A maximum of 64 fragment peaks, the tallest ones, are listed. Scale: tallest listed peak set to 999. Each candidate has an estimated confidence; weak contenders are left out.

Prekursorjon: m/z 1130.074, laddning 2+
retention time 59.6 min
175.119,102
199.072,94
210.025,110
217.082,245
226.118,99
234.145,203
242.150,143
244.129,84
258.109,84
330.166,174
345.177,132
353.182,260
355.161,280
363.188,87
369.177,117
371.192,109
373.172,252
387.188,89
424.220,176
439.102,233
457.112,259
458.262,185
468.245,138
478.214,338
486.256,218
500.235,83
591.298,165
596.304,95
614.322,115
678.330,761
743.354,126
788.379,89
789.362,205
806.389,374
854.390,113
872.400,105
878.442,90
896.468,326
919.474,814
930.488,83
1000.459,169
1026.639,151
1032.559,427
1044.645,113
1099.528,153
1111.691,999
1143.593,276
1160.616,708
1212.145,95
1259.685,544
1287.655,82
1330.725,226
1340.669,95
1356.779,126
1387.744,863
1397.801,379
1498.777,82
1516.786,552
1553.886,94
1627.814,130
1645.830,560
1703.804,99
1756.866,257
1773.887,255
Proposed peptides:
1) GVSELQEEGAVQILQSLDESK | confident, 99%
Modified residues: none | Chemical formula: C95H159N25O38 | Explained intensity: 75% | Bond coverage: 17 of 20 | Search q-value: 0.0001 | Neutral mass: 2258.133 Da | Stretches of unproven order: G1-S3, S20-K21
Annotated peaks: y13 (1387.744); y8 (919.474); y6 (678.330); y10 (1160.616); y15 (1645.830); y14 (1516.786); y11 (1259.685); y9 (1032.559); y7 (806.389); y4 (478.214); b4-H2O (355.161); y10-NH3 (1143.593); internal-ELQ-H2O (353.182); y16-NH3 (1756.866); y16 (1773.887); b4 (373.172); internal-SE (217.082); y12 (1330.725); b5 (486.256); y7-NH3 (789.362); y2 (234.145); a5 (458.262); internal-SEL (330.166); b10 (1000.459); y5 (591.298); b11 (1099.528); internal-LQ (242.150); b5-H2O (468.245); y3-H2O (345.177); y15-H2O (1627.814); b7 (743.354); b8-H2O (854.390); internal-ELQ (371.192); b8 (872.400); b3-H2O (226.118); b6-H2O (596.304); b13 (1340.669); internal-SE-H2O (199.072); y16-H2O++ (878.442); y7-H2O (788.379); y3 (363.188); b3 (244.129); internal-QE (258.109); internal-ELQE (500.235); y14-H2O (1498.777)

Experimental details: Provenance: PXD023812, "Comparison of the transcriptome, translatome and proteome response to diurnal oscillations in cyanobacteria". Species of origin: Synechocystis sp. PCC 6803 substr. GT-I. Experimental condition: strain: PCC 6803 substrain GT-I; material: cells; medium: BG-11; setting: turbidostat photobioreactor, artificial day-night light regime, 7% CO2. Protein digestion was performed with trypsin. Instrument used: Q Exactive HF. Fragmentation used: HCD.